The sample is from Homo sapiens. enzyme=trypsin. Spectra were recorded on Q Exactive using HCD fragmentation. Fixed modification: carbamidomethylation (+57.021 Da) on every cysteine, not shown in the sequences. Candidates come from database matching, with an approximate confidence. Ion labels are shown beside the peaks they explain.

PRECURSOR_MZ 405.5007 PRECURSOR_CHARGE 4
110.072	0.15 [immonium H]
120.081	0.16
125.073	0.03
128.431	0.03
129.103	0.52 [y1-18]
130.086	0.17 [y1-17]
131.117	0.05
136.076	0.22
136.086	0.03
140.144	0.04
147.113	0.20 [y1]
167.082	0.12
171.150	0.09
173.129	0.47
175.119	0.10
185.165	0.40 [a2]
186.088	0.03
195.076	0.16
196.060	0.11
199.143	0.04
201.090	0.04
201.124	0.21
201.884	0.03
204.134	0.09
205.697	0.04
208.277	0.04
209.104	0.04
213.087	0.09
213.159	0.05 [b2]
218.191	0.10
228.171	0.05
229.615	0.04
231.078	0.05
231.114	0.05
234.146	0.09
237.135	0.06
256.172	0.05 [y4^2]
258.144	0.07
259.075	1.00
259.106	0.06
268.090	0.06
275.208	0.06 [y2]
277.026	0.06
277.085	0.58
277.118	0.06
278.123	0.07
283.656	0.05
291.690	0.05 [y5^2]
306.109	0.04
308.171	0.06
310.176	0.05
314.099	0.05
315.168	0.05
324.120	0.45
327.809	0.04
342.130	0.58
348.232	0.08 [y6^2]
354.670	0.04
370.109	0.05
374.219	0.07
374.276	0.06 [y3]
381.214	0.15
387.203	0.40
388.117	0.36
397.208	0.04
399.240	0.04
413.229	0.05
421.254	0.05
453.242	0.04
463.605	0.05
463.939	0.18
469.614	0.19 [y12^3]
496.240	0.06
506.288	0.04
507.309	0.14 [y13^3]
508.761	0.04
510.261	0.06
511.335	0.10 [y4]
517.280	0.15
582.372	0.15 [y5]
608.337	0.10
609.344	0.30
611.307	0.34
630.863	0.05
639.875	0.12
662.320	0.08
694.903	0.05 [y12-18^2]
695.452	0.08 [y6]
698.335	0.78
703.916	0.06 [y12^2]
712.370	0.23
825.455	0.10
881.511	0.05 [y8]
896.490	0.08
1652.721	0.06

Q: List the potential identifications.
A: VIQRLQGEIAHVKK (0.99)

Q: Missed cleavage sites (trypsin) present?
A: Total missed: 2 (after R4 and K13).

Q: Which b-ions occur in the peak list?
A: b2.